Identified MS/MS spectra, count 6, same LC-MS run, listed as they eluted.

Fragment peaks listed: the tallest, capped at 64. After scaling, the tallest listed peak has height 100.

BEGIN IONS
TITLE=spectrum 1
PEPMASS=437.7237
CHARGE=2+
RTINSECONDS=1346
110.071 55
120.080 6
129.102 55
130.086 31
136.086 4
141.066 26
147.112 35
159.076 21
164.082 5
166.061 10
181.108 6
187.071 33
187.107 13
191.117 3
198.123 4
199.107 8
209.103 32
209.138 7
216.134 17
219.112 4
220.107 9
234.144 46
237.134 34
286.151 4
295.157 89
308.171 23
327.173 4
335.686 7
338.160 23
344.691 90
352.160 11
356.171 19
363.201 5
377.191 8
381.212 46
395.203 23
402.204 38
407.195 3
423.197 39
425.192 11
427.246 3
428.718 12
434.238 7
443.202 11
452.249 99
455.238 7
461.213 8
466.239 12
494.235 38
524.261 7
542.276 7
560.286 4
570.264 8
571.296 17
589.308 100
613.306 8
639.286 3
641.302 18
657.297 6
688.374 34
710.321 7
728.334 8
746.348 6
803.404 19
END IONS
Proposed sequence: ADVHAFSK, probability 0.99
Chemical formula: C39H59N11O12
Precursor mass error: -1.8 ppm
Neutral mass: 873.433 Da
Assigned peaks:
m/z 147.112: y1
m/z 234.144: y2
m/z 381.212: y3
m/z 452.249: y4
m/z 589.308: y5
m/z 295.157: y5 2+
m/z 688.374: y6
m/z 344.691: y6 2+
m/z 803.404: y7
m/z 402.204: y7 2+
m/z 187.071: b2
m/z 423.197: b4
m/z 494.235: b5
m/z 641.302: b6
m/z 728.334: b7
m/z 129.102: y1-H2O
m/z 130.086: y1-NH3
m/z 216.134: y2-H2O
m/z 363.201: y3-H2O
m/z 434.238: y4-H2O
m/z 571.296: y5-H2O
m/z 286.151: y5-H2O 2+
m/z 335.686: y6-H2O 2+
m/z 710.321: b7-H2O
m/z 159.076: a2
m/z 395.203: a4
m/z 466.239: a5
m/z 613.306: a6
m/z 428.718: parent-H2O 2+
m/z 181.108: internal-HA-CO
m/z 191.117: internal-AF-CO
m/z 209.103: internal-HA
m/z 209.138: internal-VH-CO
m/z 219.112: internal-AF
m/z 237.134: internal-VH
m/z 308.171: internal-VHA
m/z 352.160: internal-DVH
m/z 356.171: internal-HAF
m/z 443.202: internal-HAFS
m/z 455.238: internal-VHAF
m/z 110.071: immonium H
m/z 120.080: immonium F

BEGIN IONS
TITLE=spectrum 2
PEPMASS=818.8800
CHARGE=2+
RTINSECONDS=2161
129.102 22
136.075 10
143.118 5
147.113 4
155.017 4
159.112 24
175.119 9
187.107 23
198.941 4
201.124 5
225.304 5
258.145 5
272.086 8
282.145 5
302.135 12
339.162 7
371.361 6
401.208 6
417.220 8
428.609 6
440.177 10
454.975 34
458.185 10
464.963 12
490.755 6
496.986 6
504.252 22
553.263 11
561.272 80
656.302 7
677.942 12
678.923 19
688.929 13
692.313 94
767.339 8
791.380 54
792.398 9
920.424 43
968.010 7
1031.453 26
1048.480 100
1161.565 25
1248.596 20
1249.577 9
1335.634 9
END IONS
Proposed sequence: SVDSSIQQ[+0.9840]VMGSGGQR, probability 0.99
Chemical formula: C64H109N21O27S
Precursor mass error: -4.2 ppm
Neutral mass: 1635.745 Da
Assigned peaks:
m/z 175.119: y1
m/z 417.220: y4
m/z 504.252: y5
m/z 561.272: y6
m/z 692.313: y7
m/z 791.380: y8
m/z 920.424: y9
m/z 1048.480: y10
m/z 1161.565: y11
m/z 1248.596: y12
m/z 1335.634: y13
m/z 187.107: b2
m/z 302.135: b3
m/z 1031.453: y10-NH3
m/z 458.185: b5-H2O
m/z 159.112: a2
m/z 201.124: internal-SI

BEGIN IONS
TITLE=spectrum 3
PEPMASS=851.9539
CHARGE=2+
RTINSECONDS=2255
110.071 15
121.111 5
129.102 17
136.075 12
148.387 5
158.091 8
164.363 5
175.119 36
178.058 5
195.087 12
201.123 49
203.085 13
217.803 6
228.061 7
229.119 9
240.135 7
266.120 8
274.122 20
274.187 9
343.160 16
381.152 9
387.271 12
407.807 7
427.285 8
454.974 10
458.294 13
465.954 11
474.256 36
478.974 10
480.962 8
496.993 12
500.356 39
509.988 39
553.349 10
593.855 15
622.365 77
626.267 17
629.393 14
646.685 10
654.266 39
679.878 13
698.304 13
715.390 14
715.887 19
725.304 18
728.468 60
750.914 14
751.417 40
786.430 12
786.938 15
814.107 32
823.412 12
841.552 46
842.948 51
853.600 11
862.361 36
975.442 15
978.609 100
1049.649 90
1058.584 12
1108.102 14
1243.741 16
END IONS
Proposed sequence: MAAADGHAHIVELLVR, probability 0.99
Chemical formula: C74H123N23O21S
Precursor mass error: -3.1 ppm
Neutral mass: 1701.893 Da
Assigned peaks:
m/z 175.119: y1
m/z 274.187: y2
m/z 387.271: y3
m/z 500.356: y4
m/z 629.393: y5
m/z 728.468: y6
m/z 841.552: y7
m/z 978.609: y8
m/z 1049.649: y9
m/z 593.855: y10 2+
m/z 1243.741: y11
m/z 622.365: y11 2+
m/z 679.878: y12 2+
m/z 715.390: y13 2+
m/z 750.914: y14 2+
m/z 786.430: y15 2+
m/z 203.085: b2
m/z 274.122: b3
m/z 654.266: b7
m/z 725.304: b8
m/z 862.361: b9
m/z 975.442: b10
m/z 158.091: y1-NH3
m/z 626.267: a7
m/z 842.948: parent-H2O 2+
m/z 195.087: internal-GH
m/z 201.123: internal-VE-CO
m/z 229.119: internal-VE
m/z 381.152: internal-ADGH
m/z 110.071: immonium H
m/z 715.887: y13 2+ isotope
m/z 786.938: y15 2+ isotope

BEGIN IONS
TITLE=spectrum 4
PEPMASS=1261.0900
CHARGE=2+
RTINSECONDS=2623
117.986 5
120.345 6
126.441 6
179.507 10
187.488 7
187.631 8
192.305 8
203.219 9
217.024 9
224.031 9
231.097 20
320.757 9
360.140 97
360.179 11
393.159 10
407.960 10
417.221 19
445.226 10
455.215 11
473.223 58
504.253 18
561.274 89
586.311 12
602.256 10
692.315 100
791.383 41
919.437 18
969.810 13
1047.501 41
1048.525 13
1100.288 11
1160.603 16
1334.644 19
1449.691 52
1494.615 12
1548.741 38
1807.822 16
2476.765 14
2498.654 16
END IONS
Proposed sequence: TEEIIEGNSVDSSIQQVMGSGGQR, probability 0.99
Chemical formula: C101H169N31O42S
Precursor mass error: -4.3 ppm
Neutral mass: 2520.165 Da
Assigned peaks:
m/z 417.221: y4
m/z 504.253: y5
m/z 561.274: y6
m/z 692.315: y7
m/z 791.383: y8
m/z 919.437: y9
m/z 1047.501: y10
m/z 1334.644: y13
m/z 1449.691: y14
m/z 1548.741: y15
m/z 231.097: b2
m/z 360.140: b3
m/z 473.223: b4
m/z 586.311: b5
m/z 455.215: b4-H2O

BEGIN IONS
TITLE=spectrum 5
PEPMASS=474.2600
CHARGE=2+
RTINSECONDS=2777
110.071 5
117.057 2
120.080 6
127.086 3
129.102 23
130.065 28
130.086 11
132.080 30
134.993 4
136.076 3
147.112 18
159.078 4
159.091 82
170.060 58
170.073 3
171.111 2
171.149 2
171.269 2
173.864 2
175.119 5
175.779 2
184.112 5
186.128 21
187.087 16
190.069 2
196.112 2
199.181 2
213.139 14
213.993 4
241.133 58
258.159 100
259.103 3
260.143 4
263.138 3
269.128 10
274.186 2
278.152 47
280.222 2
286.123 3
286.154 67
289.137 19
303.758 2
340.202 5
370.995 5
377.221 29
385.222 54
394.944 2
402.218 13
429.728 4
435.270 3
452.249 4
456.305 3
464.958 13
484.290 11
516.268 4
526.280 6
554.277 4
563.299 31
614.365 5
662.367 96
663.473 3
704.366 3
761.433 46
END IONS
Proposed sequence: WVVWVMK, probability 0.99
Chemical formula: C48H70N10O8S
Precursor mass error: -4.7 ppm
Neutral mass: 946.505 Da
Assigned peaks:
m/z 147.112: y1
m/z 278.152: y2
m/z 377.221: y3
m/z 563.299: y4
m/z 662.367: y5
m/z 761.433: y6
m/z 286.154: b2
m/z 385.222: b3
m/z 129.102: y1-H2O
m/z 130.086: y1-NH3
m/z 260.143: y2-H2O
m/z 258.159: a2
m/z 484.290: internal-VVWV
m/z 159.091: immonium W

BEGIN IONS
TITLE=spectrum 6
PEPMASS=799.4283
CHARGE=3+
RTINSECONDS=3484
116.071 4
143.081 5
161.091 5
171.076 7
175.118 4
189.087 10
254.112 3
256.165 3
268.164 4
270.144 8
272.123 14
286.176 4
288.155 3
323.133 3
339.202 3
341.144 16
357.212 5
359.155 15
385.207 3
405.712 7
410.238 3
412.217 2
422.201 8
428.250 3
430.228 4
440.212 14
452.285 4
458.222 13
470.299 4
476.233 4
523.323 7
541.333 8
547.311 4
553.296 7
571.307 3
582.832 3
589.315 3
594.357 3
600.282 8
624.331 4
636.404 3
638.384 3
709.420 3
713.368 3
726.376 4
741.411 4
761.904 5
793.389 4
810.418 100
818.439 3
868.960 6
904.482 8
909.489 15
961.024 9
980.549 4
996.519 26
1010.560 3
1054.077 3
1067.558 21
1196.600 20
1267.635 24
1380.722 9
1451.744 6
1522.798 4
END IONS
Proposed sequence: STTSVLATLAALAEASVPLSNSHR, probability 0.99
Chemical formula: C102H174N30O36
Precursor mass error: -3.2 ppm
Neutral mass: 2395.263 Da
Assigned peaks:
m/z 175.118: y1
m/z 600.282: y5
m/z 713.368: y6
m/z 810.418: y7
m/z 405.712: y7 2+
m/z 909.489: y8
m/z 996.519: y9
m/z 1067.558: y10
m/z 1196.600: y11
m/z 1267.635: y12
m/z 1380.722: y13
m/z 1451.744: y14
m/z 726.376: y14 2+
m/z 1522.798: y15
m/z 761.904: y15 2+
m/z 818.439: y16 2+
m/z 868.960: y17 2+
m/z 904.482: y18 2+
m/z 961.024: y19 2+
m/z 1010.560: y20 2+
m/z 1054.077: y21 2+
m/z 189.087: b2
m/z 476.233: b5
m/z 589.315: b6
m/z 793.389: y7-NH3
m/z 171.076: b2-H2O
m/z 272.123: b3-H2O
m/z 359.155: b4-H2O
m/z 458.222: b5-H2O
m/z 571.307: b6-H2O
m/z 161.091: a2
m/z 143.081: internal-AA
m/z 256.165: internal-LAA
m/z 268.164: internal-LAT-H2O
m/z 270.144: internal-TSV-H2O
m/z 286.176: internal-LAT
m/z 288.155: internal-TSV
m/z 357.212: internal-ATLA
m/z 385.207: internal-ALAE
m/z 412.217: internal-PLSN

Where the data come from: In terms of species, the sample is from Homo sapiens. Fragmentation: HCD.